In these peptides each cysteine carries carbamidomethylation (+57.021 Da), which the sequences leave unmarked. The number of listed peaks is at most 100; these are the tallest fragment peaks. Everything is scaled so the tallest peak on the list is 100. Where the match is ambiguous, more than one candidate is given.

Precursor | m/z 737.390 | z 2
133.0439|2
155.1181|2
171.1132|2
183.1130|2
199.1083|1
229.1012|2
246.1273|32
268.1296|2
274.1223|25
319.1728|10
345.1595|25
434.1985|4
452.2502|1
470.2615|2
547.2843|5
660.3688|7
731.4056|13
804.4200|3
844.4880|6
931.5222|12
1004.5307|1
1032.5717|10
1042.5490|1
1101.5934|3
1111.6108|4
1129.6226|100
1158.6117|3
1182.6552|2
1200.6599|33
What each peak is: y3 +SGR at 319.1728 | y4 +D at 434.1985 | y5 +L at 547.2843 | y6 +L at 660.3688 | y7 +A at 731.4056 | y8 +L at 844.4880 | y9 +S at 931.5222 | y10 +T at 1032.5717 | y11 +P at 1129.6226 | y12 +A at 1200.6599 | b2 +CL at 274.1223 | b3 +A at 345.1595 | y11-H2O at 1111.6108 | y12-H2O at 1182.6552 | a1 at 133.0439 | a2 at 246.1273 | internal PT-CO at 171.1132 | internal PT at 199.1083 | internal PTSLA at 470.2615
Possible sequences:
* CLAPTSLALLDSGR (99%)
Modifications: only the fixed ones
Matched intensity: 94%
Bonds covered: 10 of 13
Source protein: Uncharacterized protein LOC113509034 isoform X3 (LOC113509034, A0A7E5X655)
Protein's organism: Trichoplusia ni
Neutral mass: 1472.765 Da

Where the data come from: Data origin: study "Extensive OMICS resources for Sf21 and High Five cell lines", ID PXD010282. Species listed for the study: Spodoptera frugiperda and Trichoplusia ni. The digest was prepared with trypsin. Multiply charged fragments may be listed at their singly charged m/z, since the data were charge-deconvoluted.